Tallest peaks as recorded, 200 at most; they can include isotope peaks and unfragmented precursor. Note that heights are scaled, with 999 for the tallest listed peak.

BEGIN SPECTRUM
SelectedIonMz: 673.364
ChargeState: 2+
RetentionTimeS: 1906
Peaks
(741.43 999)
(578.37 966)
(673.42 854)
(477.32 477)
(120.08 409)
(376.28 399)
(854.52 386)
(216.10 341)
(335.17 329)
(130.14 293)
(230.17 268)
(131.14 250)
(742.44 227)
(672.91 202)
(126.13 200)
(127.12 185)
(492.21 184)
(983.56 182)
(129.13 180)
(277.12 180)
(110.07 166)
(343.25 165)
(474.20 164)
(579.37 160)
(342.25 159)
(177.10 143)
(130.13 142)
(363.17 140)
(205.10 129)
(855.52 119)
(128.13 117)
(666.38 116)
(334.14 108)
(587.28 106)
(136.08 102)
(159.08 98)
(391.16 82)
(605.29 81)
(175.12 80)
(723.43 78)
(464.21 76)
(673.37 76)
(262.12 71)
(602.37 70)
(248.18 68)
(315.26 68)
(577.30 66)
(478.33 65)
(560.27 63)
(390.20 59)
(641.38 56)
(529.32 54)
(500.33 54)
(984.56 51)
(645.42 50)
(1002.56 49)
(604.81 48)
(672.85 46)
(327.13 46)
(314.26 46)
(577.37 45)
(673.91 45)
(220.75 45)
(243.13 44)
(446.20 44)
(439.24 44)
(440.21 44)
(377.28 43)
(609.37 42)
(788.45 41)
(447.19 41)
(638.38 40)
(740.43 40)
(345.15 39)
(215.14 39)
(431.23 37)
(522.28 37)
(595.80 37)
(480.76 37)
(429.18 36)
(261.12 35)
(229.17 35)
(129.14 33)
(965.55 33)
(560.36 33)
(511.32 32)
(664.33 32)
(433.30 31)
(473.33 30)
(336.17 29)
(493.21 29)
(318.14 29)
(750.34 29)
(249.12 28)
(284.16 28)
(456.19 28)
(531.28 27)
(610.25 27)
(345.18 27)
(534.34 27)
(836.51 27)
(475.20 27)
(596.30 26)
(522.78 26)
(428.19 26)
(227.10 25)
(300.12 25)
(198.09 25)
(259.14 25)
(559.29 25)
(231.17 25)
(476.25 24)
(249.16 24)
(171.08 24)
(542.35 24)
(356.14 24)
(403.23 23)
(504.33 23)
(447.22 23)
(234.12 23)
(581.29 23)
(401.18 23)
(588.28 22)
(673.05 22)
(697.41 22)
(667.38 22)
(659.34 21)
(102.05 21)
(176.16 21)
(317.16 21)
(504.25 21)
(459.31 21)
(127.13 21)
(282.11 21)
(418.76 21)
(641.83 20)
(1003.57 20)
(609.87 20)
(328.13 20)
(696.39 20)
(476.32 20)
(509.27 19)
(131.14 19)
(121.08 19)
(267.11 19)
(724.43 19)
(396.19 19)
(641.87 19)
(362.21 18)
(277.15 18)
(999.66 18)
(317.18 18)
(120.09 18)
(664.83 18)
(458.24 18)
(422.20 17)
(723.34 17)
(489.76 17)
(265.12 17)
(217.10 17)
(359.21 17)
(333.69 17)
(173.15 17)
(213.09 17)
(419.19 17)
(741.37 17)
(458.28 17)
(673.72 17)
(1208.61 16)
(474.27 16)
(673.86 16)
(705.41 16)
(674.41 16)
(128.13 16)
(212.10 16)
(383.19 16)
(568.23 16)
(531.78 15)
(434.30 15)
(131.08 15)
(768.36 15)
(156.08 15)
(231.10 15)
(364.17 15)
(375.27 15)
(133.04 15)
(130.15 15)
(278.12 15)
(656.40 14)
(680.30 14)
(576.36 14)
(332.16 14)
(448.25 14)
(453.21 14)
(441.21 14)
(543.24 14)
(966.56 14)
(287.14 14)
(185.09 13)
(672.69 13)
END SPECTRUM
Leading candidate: TGGFELYTTK[TMT6plex]
Match confidence: 99%
Modified residues: a TMT 6/10/11-plex tag on K10
Calculated monoisotopic mass: 1344.7128 Da
Organism: Oceanidesulfovibrio marinus
Order taken from the database: T1-G2
Peak labels: 741.43 is y4+, 578.37 is y3+, 477.32 is y2+, 120.08 is imm. F, 376.28 is y1+, 854.52 is y5+, 216.10 is b3+, 335.17 is a4+, 130.14 is tag reporter, 230.17 is cleaved tag, 131.14 is tag reporter, 742.44 is y4+ iso1, 126.13 is tag reporter, 127.12 is tag reporter, 492.21 is b5+, 983.56 is y6+, 129.13 is tag reporter, 277.12 is int. FE, 474.20 is b5-H2O+, 579.37 is y3+ iso1, 177.10 is int. GF-CO, 130.13 is tag reporter, 363.17 is b4+, 205.10 is int. GF, 855.52 is y5+ iso1, 128.13 is tag reporter, 334.14 is int. GFE, 587.28 is b6-H2O+, 136.08 is imm. Y, 159.08 is b2+, 391.16 is int. GGFE, 605.29 is b6+, 723.43 is y4-H2O+, 464.21 is a5+, 262.12 is int. GGF, 577.30 is a6+, 478.33 is y2+ iso1, 390.20 is int. FEL, 984.56 is y6+ iso1, 243.13 is int. EL, 377.28 is y1+ iso1, 345.15 is b4-H2O+, 215.14 is int. EL-CO, 129.14 is tag reporter, 965.55 is y6-H2O+, 560.36 is y3-H2O+, 336.17 is a4+ iso1, 493.21 is b5+ iso1, 750.34 is b7-H2O+, 249.12 is int. FE-CO, 836.51 is y5-H2O+, 475.20 is b5-H2O+ iso1, 198.09 is b3-H2O+, 231.17 is cleaved tag iso1, 249.16 is int. LY-CO, 447.22 is int. GFEL, 588.28 is b6-H2O+ iso1, 102.05 is imm. E, 459.31 is y2-H2O+, 127.13 is tag reporter, 418.76 is y5-H2O++, 131.14 is tag reporter, 121.08 is imm. F iso1, 724.43 is y4-H2O+ iso1, 277.15 is int. LY, 265.12 is int. YT, 217.10 is b3+ iso1, 128.13 is tag reporter, 768.36 is b7+, 364.17 is b4+ iso1, 130.15 is tag reporter, 278.12 is int. FE iso1, 966.56 is y6-H2O+ iso1

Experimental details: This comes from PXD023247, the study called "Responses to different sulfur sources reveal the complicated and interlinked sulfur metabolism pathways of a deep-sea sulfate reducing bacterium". Taxonomy: Oceanidesulfovibrio marinus. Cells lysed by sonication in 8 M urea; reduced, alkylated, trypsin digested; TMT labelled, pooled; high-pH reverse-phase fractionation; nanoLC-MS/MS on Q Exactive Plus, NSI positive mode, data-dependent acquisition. The protease here was trypsin. Setup: Q Exactive Plus, HCD.